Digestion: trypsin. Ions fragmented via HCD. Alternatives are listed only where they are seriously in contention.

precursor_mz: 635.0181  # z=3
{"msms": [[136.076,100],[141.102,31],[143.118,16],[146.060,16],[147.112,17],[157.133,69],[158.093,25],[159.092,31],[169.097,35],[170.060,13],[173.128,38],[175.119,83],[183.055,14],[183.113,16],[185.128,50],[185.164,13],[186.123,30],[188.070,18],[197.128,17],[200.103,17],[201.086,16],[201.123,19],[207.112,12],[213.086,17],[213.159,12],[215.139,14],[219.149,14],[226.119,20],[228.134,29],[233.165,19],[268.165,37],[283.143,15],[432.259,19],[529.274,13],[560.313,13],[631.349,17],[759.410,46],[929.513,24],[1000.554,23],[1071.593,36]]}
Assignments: 175.119 [y1] | 432.259 [y4] | 560.313 [y5] | 631.349 [y6] | 759.410 [y8] | 929.513 [y10] | 1000.554 [y11] | 1071.593 [y12] | 185.128 [b2] | 158.093 [y1-NH3] | 157.133 [a2] | 200.103 [internal AAG] | 228.134 [internal GIG]
Hits:
* IAESFVK[Carbamidomethyl]AAGIGAAQAVSR (prob. 35%)
* something unlisted (prob. 65%)
Observed mass: 1902.032 Da